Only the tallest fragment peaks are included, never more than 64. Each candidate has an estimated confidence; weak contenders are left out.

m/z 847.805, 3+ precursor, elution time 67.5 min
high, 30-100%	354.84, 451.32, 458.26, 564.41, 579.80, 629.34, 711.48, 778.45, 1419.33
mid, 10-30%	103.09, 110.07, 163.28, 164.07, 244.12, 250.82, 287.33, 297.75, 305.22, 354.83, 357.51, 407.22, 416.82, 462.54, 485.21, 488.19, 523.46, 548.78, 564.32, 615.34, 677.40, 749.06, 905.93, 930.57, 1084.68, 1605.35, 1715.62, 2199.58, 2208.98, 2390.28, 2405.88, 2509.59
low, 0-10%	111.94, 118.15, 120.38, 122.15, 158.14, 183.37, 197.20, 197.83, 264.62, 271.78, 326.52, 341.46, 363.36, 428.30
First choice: (+304.21)-GAMLTHENVVSNMAAFLK(+304.21)
Conf.: secure, 99%
Modifications: a TMTpro tag on the N-terminus and a TMTpro tag on K18; Elemental formula: C100[13C]14H187N25[15N]4O31S2; Monoisotopic mass: 2540.3740 Da; Share of listed intensity explained: 42%; Bonds covered: 9 of 17; Species: Mus musculus; Precursor neutral mass: 2540.393 Da
Ions assigned: 579.80: b(8)(2+); 451.32: y(1); 778.45: b(5); 458.26: b(6)(2+); 711.48: y(3); 629.34: b(9)(2+); 564.41: y(2); 110.07: imm H; 564.32: b(3); 677.40: b(4); 305.22: whole tag

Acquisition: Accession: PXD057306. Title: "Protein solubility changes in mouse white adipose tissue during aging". This sample is of Mus musculus origin. Experimental condition: run type: fraction series; material: white adipose tissue; fraction: basic pH reverse phase fraction 12. The protein sample was treated with trypsin for digestion. Tandem mass spectra were obtained on Q Exactive HF by means of HCD fragmentation.